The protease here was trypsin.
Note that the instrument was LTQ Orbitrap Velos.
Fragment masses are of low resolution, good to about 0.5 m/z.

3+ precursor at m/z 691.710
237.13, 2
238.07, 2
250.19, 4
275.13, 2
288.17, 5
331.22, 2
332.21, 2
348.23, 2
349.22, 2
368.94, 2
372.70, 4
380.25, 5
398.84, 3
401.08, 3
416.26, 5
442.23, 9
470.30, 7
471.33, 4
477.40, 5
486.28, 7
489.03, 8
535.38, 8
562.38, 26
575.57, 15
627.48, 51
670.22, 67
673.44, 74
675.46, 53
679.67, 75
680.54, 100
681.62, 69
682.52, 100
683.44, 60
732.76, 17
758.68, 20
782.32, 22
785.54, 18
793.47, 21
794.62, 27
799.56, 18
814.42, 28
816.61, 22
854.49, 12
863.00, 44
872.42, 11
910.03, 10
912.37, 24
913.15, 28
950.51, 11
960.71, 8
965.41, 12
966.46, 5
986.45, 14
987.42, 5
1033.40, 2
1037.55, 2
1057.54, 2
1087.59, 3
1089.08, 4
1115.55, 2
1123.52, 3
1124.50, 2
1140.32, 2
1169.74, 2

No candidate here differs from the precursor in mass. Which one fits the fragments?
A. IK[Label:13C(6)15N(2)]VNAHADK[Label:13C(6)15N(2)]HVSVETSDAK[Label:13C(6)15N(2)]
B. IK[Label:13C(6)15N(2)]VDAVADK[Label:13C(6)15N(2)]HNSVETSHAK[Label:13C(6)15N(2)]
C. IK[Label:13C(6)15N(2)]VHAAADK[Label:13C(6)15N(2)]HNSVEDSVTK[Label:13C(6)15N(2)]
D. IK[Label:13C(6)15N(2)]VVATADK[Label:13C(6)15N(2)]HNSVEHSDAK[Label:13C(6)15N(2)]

Result: C, IK[Label:13C(6)15N(2)]VHAAADK[Label:13C(6)15N(2)]HNSVEDSVTK[Label:13C(6)15N(2)]. The b and y ion matches total 4 for A, 7 for B, 17 for C and 6 for D.

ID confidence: 0.99
Peak identities: 442.23 is y4, 872.42 is y8, 986.45 is y9, 1123.52 is y10, 562.38 is y10^2+, 794.62 is y15^2+, 863.00 is y16^2+, 912.37 is y17^2+, 250.19 is b2, 349.22 is b3, 486.28 is b4, 814.42 is b8, 950.51 is b9, 1087.59 is b10, 816.61 is b15^2+, 331.22 is b3-18, 535.38 is b10-18^2+, 758.68 is y14^2+ or b14^2+, 785.54 is y7 or y15-18^2+, 987.42 is y9 isotope, 1124.50 is y10 isotope